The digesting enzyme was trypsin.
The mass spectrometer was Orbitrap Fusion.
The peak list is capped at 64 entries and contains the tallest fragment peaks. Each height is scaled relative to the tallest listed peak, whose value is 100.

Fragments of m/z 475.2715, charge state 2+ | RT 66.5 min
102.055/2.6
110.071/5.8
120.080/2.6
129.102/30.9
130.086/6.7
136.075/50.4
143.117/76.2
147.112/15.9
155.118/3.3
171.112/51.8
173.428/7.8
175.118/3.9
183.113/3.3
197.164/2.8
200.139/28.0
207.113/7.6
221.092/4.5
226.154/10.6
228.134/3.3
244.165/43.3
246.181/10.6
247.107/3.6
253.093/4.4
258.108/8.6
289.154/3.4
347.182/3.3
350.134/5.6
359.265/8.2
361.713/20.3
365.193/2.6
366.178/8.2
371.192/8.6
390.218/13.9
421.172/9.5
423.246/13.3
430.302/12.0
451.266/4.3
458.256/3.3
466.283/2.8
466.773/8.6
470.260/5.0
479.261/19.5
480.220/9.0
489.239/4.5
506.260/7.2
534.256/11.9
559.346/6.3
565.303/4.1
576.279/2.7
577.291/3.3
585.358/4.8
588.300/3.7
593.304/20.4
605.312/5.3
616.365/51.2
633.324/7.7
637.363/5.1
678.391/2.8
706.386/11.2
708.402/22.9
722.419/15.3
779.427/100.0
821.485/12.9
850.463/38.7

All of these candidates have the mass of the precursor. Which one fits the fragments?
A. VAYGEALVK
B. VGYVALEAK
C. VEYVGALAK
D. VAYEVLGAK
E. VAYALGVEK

Option A. Ion types: b and y; matched: 10 for A, 2 for B, 2 for C, 7 for D and 6 for E.

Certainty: 99%
Annotated peaks: 102.055 is imm(E), 129.102 is y(1)-H2O+, 130.086 is y(1)-NH3+, 136.075 is imm(Y), 143.117 is a(2)+, 147.112 is y(1)+, 171.112 is b(2)+, 221.092 is int(YG), 246.181 is y(2)+, 258.108 is int(GEA), 350.134 is int(YGE), 359.265 is y(3)+, 371.192 is int(GEAL), 390.218 is y(7)++, 421.172 is int(AYGE), 430.302 is y(4)+, 559.346 is y(5)+, 616.365 is y(6)+, 779.427 is y(7)+, 850.463 is y(8)+
Further peaks fit a co-eluting peptide: NIHDLIPK, 2+, precursor 475.28. Ions: 228.134 is b(2)+, 244.165 is y(2)+, 365.193 is b(3)+, 480.220 is b(4)+, 585.358 is y(5)+, 593.304 is b(5)+, 706.386 is b(6)+, 722.419 is y(6)+